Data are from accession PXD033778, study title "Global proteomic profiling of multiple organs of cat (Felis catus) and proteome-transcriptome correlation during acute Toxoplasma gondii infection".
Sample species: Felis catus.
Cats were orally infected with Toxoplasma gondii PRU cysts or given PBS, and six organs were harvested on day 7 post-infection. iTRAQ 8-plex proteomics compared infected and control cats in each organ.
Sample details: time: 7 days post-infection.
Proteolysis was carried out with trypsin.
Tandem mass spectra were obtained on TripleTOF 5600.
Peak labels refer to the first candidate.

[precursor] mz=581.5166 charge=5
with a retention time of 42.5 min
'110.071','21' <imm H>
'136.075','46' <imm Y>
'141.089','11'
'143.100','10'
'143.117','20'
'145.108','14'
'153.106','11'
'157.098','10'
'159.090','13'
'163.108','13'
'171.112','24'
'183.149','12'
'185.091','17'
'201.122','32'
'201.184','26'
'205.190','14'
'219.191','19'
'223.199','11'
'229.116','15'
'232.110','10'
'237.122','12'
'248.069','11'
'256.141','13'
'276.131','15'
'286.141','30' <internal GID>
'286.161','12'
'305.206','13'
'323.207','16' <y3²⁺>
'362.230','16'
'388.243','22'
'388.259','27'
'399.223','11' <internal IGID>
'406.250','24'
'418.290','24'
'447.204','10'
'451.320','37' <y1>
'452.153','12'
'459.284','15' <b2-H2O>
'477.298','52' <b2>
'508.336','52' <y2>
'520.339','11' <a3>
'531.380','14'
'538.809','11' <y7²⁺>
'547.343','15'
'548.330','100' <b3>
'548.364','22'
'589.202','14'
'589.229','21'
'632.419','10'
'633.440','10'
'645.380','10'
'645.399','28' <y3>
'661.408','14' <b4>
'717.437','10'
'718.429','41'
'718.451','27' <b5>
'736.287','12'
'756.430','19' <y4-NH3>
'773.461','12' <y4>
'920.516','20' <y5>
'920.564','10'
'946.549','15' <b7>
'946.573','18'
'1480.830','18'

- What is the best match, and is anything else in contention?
  [iTRAQ8plex]-TAAIGIDLGTTYSC[Carbamidomethyl]VGVFQHGK[iTRAQ8plex] (prob. 99%)

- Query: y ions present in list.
  y1, y2, y3, y4, y5 and y7.

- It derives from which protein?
  Heat shock protein family A (Hsp70) member 1B (LOC105260573, A0ABI7Y0D6), residues 4 to 25.

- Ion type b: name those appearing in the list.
  b2, b3, b4, b5 and b7.

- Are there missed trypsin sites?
  No.